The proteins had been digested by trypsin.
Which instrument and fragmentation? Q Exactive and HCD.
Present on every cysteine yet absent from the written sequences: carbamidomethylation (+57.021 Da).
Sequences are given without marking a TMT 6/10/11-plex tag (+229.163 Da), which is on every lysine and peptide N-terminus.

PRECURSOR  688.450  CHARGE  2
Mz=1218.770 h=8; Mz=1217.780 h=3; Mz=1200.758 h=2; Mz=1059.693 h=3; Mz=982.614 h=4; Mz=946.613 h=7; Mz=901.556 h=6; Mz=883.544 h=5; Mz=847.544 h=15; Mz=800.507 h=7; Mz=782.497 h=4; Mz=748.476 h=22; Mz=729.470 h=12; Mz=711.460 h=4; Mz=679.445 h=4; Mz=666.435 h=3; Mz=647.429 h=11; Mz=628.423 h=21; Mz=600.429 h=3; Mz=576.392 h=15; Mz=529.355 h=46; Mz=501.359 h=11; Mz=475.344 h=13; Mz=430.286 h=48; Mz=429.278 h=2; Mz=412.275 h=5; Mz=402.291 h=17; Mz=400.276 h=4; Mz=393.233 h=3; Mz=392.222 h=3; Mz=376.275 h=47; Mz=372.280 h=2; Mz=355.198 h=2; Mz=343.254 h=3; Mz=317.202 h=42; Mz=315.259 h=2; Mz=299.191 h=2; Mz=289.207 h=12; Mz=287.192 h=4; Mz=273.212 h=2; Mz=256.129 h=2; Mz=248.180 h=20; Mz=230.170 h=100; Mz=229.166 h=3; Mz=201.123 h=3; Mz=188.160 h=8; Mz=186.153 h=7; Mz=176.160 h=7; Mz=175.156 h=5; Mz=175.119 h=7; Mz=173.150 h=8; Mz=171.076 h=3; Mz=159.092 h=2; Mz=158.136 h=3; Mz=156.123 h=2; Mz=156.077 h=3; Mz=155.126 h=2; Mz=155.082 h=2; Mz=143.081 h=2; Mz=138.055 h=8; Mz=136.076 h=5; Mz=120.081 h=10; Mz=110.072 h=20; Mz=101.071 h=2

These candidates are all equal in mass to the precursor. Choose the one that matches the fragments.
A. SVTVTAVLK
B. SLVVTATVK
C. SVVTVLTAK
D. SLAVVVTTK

Answer: B, SLVVTATVK. The counts of b and y ions that match are 4 for A, 15 for B, 3 for C and 5 for D.

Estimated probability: 99%
Marked peaks: internal VT = 201.123, cleaved tag = 230.170, a1 = 289.207, b1 = 317.202, y1 = 376.275, a2 = 402.291, b2-H2O = 412.275, b2 = 430.286, y2 = 475.344, a3 = 501.359, b3 = 529.355, y3 = 576.392, a4 = 600.429, b4 = 628.423, y4 = 647.429, parent-H2O++ = 679.445, b5-H2O = 711.460, b5 = 729.470, y5 = 748.476, b6-H2O = 782.497, b6 = 800.507, y6 = 847.544, b7-H2O = 883.544, b7 = 901.556, y7 = 946.613, b8-H2O = 982.614, y8 = 1059.693